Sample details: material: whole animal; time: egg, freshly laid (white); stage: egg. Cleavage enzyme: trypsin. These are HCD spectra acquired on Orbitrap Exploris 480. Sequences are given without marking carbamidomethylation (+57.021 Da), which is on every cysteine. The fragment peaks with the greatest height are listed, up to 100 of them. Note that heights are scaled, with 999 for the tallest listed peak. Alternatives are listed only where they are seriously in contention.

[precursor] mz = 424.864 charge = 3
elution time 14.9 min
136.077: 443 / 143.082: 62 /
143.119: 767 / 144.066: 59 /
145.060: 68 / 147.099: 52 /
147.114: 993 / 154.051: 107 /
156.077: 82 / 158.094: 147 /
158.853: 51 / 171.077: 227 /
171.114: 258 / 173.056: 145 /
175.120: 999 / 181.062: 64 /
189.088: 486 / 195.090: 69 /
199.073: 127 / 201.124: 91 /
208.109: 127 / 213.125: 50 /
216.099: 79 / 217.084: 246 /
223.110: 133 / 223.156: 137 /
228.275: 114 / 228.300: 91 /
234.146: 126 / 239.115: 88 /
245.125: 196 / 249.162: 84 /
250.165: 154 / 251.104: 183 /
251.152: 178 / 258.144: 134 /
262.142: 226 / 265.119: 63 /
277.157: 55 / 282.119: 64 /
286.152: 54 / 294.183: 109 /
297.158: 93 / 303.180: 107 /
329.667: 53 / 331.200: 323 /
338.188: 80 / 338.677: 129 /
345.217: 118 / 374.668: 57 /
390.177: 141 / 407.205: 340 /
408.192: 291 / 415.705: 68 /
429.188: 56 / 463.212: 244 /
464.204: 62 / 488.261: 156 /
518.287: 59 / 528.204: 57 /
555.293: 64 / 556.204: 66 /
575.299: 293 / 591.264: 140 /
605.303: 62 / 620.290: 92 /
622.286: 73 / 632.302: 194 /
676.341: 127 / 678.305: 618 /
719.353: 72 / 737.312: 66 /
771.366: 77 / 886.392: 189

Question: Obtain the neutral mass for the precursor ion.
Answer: Neutral mass = 3 × (m/z − 1.00728) = 1271.570 Da.

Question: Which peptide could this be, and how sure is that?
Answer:
1. VASEDTDSHPSK (99%)

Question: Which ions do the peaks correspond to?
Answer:
147.114 y1 +K
234.146 y2 +S
331.200 y3 +P
555.293 y5 +SH
771.366 y7 +TD
886.392 y8 +D
171.114 b2 +VA
258.144 b3 +S
143.119 a2

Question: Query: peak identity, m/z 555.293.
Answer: Ion y5 is the peak at m/z 555.293: the last 5 residues (SHPSK), charge 1+.

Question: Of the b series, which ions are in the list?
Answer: b2 and b3.

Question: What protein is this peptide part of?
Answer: Thioredoxin family Trp26 (692914, Q2F5U9), residues 86 to 97.

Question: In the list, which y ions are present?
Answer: y1, y2, y3, y5, y7 and y8.